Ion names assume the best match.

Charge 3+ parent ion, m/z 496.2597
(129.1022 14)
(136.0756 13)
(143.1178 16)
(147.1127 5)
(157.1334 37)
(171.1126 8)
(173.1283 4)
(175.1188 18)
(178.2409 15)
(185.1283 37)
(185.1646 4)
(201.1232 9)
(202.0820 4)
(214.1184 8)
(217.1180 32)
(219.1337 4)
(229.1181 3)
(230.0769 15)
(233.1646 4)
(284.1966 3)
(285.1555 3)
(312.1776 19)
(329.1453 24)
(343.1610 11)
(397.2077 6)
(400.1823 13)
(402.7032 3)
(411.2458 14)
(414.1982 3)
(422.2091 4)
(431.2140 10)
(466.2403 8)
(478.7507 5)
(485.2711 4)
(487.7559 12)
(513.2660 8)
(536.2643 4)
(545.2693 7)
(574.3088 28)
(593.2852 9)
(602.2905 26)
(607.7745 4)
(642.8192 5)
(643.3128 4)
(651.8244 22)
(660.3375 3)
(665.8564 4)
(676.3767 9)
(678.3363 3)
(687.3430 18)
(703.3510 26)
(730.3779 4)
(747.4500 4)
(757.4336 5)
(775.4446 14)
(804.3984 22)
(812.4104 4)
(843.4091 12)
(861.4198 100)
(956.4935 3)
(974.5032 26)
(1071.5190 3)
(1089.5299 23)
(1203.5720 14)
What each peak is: [(147.1127, "y1 +K"), (804.3984, "y8"), (402.7032, "y8 2+"), (861.4198, "y9 +G"), (431.2140, "y9 2+"), (1089.5299, "y11 +MP"), (545.2693, "y11 2+"), (1203.5720, "y12 +N"), (602.2905, "y12 2+"), (651.8244, "y13 2+ +V"), (185.1283, "b2 +AL"), (284.1966, "b3 +V"), (129.1022, "y1-H2O"), (843.4091, "y9-H2O"), (422.2091, "y9-H2O 2+"), (1071.5190, "y11-H2O"), (536.2643, "y11-H2O 2+"), (593.2852, "y12-H2O 2+"), (642.8192, "y13-H2O 2+"), (643.3128, "y13-NH3 2+"), (157.1334, "a2"), (143.1178, "int. LG-CO"), (171.1126, "int. LG"), (173.1283, "int. SL-CO"), (201.1232, "int. SL"), (214.1184, "int. VN"), (329.1453, "int. GPSS")]
Ranking:
- ALVNMPGPSSESLGK	55%
Measured neutral mass: 1485.757 Da

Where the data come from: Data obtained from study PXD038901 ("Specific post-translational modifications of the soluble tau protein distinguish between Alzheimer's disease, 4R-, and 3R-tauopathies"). The sample originates from Homo sapiens. Experimental condition: material: post mortem brain cortex. Digestion protease: trypsin. Instrument used: Orbitrap Fusion Lumos. Fragmentation used: HCD.